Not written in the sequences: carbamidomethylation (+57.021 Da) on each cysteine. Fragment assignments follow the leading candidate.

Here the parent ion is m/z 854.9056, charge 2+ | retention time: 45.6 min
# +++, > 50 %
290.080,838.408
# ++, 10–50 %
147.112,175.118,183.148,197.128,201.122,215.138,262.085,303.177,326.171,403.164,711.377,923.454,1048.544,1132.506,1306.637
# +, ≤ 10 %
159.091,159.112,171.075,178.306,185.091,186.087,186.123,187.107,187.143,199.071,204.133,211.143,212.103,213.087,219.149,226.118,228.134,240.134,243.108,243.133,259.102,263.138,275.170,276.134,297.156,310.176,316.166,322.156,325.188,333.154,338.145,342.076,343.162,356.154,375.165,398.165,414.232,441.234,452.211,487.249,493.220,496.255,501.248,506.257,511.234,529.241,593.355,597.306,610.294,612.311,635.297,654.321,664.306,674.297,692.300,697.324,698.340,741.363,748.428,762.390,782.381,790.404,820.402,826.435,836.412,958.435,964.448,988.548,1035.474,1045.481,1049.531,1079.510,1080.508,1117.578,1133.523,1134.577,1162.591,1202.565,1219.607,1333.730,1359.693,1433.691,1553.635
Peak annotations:
290.080 → b2
1048.544 → y9
262.085 → a2
403.164 → b3
1306.637 → y12
147.112 → y1
1219.607 → y11
496.255 → y3
159.091 → W immonium
654.321 → y5
310.176 → y2
259.102 → internal-SGN
375.165 → a3
597.306 → y4
1162.591 → y10
356.154 → internal-SGNP
Likeliest peptide: CEISGNPVPTGTWYK
Reliability: 0.99
Error: +2.3 ppm
Share of listed intensity explained: 27%
Cleavages seen: 10 of 14
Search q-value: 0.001
Measured neutral mass: 1707.797 Da

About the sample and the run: Sample conditions: organism: Dichocoenia stokesii; material: coral nubbin (tissue with skeleton). enzyme=trypsin. Spectrometer: Orbitrap Fusion Lumos.